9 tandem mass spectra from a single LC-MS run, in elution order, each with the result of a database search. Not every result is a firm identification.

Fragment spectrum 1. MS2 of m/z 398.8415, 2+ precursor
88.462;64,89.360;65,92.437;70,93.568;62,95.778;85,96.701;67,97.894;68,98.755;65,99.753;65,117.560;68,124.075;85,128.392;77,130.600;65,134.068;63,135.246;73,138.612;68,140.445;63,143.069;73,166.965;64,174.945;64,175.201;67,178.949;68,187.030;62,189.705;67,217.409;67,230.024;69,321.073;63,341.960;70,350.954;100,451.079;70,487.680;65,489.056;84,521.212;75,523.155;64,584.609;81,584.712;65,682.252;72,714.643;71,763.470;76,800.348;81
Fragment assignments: none
First choice: no peptide assigned
Neutral mass: 795.668 Da

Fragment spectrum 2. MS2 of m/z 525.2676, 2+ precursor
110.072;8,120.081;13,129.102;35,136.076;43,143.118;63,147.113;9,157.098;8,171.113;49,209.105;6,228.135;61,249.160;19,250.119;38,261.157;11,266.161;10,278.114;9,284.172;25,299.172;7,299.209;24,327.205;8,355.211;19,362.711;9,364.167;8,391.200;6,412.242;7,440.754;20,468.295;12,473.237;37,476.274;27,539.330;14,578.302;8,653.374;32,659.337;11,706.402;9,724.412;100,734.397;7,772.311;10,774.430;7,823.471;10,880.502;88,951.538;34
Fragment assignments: {"y(1)": 147.113, "y(2)": 261.157, "y(4)": 473.237, "y(6)": 659.337, "b(2)": 278.114, "b(3)": 391.200, "y(1)-18": 129.102, "a(2)": 250.119, "immonium Y": 136.076}
First choice: NYLSVPDNK
Confidence: 80%
Neutral mass: 1048.521 Da

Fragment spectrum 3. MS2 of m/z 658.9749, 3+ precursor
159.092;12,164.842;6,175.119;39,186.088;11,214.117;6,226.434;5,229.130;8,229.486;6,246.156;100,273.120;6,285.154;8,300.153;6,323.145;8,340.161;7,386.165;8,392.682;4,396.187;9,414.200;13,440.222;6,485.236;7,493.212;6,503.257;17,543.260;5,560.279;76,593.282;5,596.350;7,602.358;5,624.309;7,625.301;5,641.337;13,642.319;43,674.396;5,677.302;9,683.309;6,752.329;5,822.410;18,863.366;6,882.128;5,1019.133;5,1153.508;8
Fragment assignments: none
First choice: not identified
Neutral mass: 1973.903 Da

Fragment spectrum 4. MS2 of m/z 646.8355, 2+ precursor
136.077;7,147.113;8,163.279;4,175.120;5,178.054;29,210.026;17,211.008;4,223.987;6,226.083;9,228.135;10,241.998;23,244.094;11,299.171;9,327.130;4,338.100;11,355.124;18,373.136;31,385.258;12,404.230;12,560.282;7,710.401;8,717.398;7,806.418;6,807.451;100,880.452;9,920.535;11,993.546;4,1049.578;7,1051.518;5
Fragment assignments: none
First choice: no confident match
Neutral mass: 1291.656 Da

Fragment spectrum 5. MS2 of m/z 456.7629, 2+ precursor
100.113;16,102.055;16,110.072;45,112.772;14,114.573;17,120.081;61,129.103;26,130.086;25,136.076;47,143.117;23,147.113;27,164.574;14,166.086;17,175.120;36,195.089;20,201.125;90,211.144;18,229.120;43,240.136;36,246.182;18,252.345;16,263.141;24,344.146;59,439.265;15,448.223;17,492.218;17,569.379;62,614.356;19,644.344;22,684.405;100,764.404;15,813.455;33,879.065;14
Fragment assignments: {"y(1)": 175.120, "y(5)": 569.379, "y(6)": 684.405, "y(7)": 813.455, "b(2)": 229.120, "b(3)": 344.146, "y(4)-17": 439.265, "a(2)": 201.125, "int IP": 211.144, "immonium E": 102.055}
First choice: VEDIPLAR
Confidence: 70%
Neutral mass: 911.511 Da

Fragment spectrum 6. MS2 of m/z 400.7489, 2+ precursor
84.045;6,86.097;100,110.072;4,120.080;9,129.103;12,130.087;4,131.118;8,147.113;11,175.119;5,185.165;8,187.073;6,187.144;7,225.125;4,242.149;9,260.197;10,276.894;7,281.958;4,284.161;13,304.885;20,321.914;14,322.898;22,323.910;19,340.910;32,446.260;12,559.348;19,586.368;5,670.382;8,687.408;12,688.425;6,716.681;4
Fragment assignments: {"y(1)": 147.113, "y(2)": 260.197, "y(4)": 446.260, "y(5)": 559.348, "y(6)": 687.408, "b(2)": 242.149, "y(1)-18": 129.103, "y(1)-17": 130.087, "y(6)-17": 670.382, "b(2)-17": 225.125, "int GE": 187.073, "immonium E-18": 84.045, "immonium L/I": 86.097}
First choice: IQIGELK
Confidence: 85%
Modified residues: none | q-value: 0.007 | Neutral mass: 799.483 Da

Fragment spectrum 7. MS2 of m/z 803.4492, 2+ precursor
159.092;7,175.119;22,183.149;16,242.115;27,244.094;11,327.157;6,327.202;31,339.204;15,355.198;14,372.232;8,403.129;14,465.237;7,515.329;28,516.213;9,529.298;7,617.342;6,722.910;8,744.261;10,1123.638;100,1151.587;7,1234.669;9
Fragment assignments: none
First choice: unassigned
Neutral mass: 1604.884 Da

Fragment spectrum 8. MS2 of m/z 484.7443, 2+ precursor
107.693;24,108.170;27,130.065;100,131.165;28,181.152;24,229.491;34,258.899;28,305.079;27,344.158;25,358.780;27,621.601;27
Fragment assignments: {"b(4)": 344.158}
First choice: GSQAVSYTR
Confidence: 30%
Neutral mass: 967.474 Da

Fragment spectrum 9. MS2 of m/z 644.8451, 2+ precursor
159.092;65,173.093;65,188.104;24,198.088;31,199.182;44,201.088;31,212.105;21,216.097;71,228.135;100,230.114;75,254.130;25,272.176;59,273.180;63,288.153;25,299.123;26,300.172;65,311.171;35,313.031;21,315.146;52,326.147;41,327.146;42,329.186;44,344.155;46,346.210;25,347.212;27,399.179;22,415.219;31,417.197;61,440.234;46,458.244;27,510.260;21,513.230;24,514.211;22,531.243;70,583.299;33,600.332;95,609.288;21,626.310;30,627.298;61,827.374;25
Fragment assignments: none
First choice: no peptide assigned
Neutral mass: 1287.676 Da

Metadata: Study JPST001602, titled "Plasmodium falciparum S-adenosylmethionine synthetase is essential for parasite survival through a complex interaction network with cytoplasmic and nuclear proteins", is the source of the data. Sample details: organism: Plasmodium falciparum; strain: NF54; extract: streptavidin pull-down of biotinylated proteins; method: nanoLC-MS/MS Orbitrap Exploris 480 DDA positive mode. The proteins were cleaved with trypsin. Ion dissociation was performed by HCD.